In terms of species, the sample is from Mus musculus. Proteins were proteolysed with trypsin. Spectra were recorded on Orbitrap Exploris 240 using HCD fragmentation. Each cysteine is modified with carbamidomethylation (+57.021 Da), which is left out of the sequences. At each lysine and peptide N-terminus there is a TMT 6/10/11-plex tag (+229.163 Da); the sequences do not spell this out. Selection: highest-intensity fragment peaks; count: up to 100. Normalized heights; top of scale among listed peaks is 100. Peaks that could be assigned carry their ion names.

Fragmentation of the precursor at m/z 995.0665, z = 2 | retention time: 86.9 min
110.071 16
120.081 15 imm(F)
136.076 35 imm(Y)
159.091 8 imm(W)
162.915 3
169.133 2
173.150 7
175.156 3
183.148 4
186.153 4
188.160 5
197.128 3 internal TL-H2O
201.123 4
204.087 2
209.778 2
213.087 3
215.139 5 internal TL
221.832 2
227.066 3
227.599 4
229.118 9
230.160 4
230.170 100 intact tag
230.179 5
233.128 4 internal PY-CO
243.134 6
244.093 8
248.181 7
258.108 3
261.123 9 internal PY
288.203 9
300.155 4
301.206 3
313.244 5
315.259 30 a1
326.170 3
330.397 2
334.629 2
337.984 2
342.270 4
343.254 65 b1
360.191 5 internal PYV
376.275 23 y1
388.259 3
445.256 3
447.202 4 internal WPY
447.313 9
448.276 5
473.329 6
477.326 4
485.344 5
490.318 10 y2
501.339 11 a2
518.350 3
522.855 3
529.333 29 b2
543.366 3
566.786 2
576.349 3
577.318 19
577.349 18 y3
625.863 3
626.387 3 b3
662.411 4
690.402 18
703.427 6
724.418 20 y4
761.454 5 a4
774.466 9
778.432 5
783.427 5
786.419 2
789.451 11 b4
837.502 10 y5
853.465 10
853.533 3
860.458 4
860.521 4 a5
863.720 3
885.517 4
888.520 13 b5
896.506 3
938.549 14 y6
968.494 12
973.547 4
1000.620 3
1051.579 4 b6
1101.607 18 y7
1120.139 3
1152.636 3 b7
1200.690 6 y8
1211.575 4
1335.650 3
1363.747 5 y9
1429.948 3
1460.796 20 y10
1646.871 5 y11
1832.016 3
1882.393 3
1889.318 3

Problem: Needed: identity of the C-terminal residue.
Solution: The residue is lysine (K).

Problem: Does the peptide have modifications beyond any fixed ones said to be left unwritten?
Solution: None.

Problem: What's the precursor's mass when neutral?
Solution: Mass (neutral) 1988.118 Da, computed as (m/z − 1.00728) × 2.

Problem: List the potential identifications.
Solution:
  IWPYVYTLFSNK, probability 0.99

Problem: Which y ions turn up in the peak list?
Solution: y1, y2, y3, y4, y5, y6, y7, y8, y9, y10 and y11.

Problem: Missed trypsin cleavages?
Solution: Zero.

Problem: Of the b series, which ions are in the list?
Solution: b1, b2, b3, b4, b5, b6 and b7.

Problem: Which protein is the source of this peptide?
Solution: Adenylate kinase 4, mitochondrial (Ak4, Q9WUR9), residues 202 to 213.